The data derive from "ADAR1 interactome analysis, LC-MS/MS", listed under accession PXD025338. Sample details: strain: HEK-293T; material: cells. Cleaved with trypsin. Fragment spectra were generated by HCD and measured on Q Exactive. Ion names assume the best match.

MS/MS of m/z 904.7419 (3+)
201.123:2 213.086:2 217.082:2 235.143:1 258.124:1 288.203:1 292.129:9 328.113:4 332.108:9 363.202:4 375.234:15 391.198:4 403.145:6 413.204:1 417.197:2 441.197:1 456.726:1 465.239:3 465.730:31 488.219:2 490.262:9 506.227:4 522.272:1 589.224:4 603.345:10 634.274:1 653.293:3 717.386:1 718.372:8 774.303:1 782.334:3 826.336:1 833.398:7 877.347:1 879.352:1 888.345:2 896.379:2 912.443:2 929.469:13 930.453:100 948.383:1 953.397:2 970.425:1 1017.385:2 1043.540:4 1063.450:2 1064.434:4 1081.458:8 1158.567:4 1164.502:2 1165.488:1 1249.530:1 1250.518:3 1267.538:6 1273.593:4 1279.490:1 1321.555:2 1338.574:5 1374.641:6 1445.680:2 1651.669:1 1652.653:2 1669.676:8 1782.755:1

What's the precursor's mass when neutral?
Taking the proton mass 1.00728 off the m/z and then multiplying by 3 gives 2711.204 Da.

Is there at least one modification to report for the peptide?
Yes, namely deamidation on N21.

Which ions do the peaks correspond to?
y2+ +IR (288.203), y3+ +S (375.234), y4+ +N(+0.98) (490.262), y5+ +L (603.345), y6+ +D (718.372), y7+ +D (833.398), y8+ +P (930.453), y8++ (465.730), y9+ +I (1043.540), y9++ (522.272), y10+ +D (1158.567), y11+ +D (1273.593), y12+ +T (1374.641), y13+ +A (1445.680), b3+ +AGY (292.129), b4+ +V (391.198), b5+ +D (506.227), b6+ +F (653.293), b7+ +E (782.334), b8+ +N (896.379), b9+ +G (953.397), b10+ +Q (1081.458), b11+ +W (1267.538), b12+ +A (1338.574), b15+ +TDD (1669.676), b16+ +I (1782.755), y8-H2O+ (912.443), y8-H2O++ (456.726), b5-H2O+ (488.219), b8-NH3+ (879.352), b10-H2O+ (1063.450), b10-NH3+ (1064.434), b11-H2O+ (1249.530), b11-NH3+ (1250.518), b12-NH3+ (1321.555), b15-H2O+ (1651.669), b15-NH3+ (1652.653), a4+ (363.202), internal SI (201.123), internal PD (213.086), internal TD (217.082), internal WA (258.124), internal PDD (328.113), internal TDD (332.108), internal ATDD (403.145), internal DDIP (441.197)

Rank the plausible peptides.
AGYVDFENGQWATDDIPDDLN(+0.98)SIR (99%)

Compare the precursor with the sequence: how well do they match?
Since the calculated m/z is 904.7402, the error works out to +1.9 ppm.

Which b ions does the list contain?
b3, b4, b5, b6, b7, b8, b9, b10, b11, b12, b15 and b16.

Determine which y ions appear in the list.
y2, y3, y4, y5, y6, y7, y8, y9, y10, y11, y12 and y13.